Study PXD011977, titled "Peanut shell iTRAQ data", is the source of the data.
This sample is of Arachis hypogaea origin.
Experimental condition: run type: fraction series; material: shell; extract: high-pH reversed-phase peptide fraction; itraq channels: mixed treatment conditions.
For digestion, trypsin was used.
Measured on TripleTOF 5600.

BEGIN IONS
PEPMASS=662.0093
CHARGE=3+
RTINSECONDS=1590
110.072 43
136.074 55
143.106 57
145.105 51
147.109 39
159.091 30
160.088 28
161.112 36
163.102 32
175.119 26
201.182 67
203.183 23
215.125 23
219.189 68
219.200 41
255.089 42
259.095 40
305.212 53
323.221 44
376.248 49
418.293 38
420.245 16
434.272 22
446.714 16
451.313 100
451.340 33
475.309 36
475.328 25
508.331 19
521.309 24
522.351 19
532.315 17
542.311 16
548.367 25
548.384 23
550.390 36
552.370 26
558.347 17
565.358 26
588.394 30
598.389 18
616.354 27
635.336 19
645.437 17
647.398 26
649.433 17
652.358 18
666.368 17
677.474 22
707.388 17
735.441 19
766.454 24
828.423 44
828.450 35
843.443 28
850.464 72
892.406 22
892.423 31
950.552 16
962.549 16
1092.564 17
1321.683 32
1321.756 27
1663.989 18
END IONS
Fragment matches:
- y1, 175.119
- whole tag, 305.212
- b1, 376.248
- y8²⁺, 446.714
- b2, 475.309
- b3, 588.394
- b4, 735.441
- y8-CH4SO, 828.423
- b5, 850.464
- y8, 892.423
Best candidate: (+304.21)-AVLM(+15.99)DLEPGTM(+15.99)DSIR
Probability: 55%
Competing matches: (+304.21)-AVLM(+15.99)DLEPGTM(+15.99)DSLR (confidence 30%)
I/L variants: identical fragment masses.